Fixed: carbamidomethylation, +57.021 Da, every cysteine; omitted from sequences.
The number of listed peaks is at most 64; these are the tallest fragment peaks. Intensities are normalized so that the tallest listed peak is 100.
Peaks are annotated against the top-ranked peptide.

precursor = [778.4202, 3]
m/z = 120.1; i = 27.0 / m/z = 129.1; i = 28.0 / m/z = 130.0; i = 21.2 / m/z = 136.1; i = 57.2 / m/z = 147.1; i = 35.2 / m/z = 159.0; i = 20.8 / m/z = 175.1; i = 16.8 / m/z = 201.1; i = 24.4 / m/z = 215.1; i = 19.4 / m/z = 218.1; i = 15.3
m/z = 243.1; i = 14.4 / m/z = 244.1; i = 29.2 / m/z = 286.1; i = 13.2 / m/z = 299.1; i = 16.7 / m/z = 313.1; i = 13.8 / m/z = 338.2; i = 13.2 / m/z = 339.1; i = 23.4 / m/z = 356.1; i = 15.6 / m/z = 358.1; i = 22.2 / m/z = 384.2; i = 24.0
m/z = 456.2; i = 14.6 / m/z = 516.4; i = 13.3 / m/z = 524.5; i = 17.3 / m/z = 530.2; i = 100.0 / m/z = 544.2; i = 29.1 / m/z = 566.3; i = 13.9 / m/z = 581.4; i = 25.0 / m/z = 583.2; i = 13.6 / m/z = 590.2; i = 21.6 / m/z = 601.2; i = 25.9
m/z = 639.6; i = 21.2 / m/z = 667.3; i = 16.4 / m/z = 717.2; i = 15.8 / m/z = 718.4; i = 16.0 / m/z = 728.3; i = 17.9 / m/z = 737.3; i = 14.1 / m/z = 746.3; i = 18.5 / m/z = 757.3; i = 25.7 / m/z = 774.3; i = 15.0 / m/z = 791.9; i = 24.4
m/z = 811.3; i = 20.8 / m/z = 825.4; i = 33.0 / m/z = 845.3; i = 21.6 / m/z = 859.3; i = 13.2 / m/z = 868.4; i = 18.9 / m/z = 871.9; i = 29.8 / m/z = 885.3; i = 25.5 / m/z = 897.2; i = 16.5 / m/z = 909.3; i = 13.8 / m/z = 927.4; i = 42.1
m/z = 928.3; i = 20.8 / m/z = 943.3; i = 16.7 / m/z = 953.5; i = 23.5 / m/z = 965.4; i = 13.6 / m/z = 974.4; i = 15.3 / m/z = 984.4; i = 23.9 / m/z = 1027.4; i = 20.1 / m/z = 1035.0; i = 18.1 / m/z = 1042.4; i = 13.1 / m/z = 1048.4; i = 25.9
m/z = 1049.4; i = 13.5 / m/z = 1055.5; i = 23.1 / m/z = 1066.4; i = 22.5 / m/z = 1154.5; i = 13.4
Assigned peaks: {"147.1": "y1", "244.1": "y2", "358.1": "y3", "530.2": "y5", "757.3": "y7", "885.3": "y8", "984.4": "y9", "1055.5": "y10", "1154.5": "y11", "243.1": "b2", "965.4": "b8", "1066.4": "b9", "590.2": "b10 2+", "868.4": "y8-NH3", "1048.4": "b9-H2O", "215.1": "y4 2+ or a2"}
Match: ELQTHINETIVAVQNITANPK
ID confidence: 99%
PTMs: none
Mass error: +0.0 ppm
Intensity explained: 31%
Bond coverage: 12 of 20
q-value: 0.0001
Source protein: RE59232p (CG7477, Q9VEG8)
Location: 220-240
Organism: Drosophila melanogaster
Measured neutral mass: 2332.239 Da
Residues whose order the peaks leave open: E1-L2, Q3-E8, N15-I16, T17-A18

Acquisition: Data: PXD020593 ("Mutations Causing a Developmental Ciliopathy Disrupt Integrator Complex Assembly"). Organisms in this study: Drosophila melanogaster and Homo sapiens. The sample: strain: S2. The enzyme used for digestion was trypsin. The mass spectrometer used for acquisition was Orbitrap Fusion. The fragment scans are low resolution (about ±0.5 m/z).